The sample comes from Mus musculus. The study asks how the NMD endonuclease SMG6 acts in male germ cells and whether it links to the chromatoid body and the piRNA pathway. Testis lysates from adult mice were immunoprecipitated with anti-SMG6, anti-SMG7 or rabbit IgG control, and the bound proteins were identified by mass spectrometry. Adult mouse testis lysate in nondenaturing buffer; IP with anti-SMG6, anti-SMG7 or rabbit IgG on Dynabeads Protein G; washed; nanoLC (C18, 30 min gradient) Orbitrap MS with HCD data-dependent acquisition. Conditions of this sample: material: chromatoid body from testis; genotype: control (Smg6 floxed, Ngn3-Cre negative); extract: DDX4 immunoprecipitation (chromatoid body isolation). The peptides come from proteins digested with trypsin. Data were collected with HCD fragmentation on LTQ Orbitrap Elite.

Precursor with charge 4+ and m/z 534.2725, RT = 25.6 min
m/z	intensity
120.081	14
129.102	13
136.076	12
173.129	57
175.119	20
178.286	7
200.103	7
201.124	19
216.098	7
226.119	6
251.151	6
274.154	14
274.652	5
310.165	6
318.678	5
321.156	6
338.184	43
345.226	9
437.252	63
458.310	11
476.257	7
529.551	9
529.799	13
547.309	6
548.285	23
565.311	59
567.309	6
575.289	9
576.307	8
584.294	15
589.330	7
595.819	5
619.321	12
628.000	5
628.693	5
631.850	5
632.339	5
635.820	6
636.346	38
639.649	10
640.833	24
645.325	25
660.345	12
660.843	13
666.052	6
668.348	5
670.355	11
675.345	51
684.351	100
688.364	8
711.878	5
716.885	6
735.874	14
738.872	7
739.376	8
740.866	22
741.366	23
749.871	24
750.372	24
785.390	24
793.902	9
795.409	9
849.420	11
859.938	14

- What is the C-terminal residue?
  Residue: arginine (R).

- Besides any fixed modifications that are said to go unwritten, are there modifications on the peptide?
  Nope.

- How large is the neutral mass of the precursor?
  2133.061 Da = 4 × (m/z − 1.00728).

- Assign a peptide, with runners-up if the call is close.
  #1 SLSQEIHRLSESMAQVYR (confidence 0.99)

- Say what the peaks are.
  136.076	Imm-Y
173.129	a2
175.119	y1
200.103	internal AQ
201.124	b2
216.098	internal SQ
251.151	internal IH
310.165	y5-NH3++
318.678	y5++
321.156	y2-NH3
338.184	y2
437.252	y3
476.257	b8++
548.285	y4-NH3
565.311	y4
567.309	b10-H2O++
619.321	y5-NH3
636.346	y5
640.833	b11++
645.325	y16+++
675.345	b12-H2O++
684.351	b12++
738.872	y12++
739.376	y12++ M+1
740.866	b13-H2O++
741.366	b13-H2O++ M+1
749.871	b13++
750.372	b13++ M+1
785.390	b14++
795.409	b7
849.420	b15++
859.938	y14++

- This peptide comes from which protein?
  Tudor domain-containing protein 6 (Tdrd6, P61407), residues 270 to 287.

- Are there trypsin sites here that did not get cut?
  1, on the C-terminal side of R8.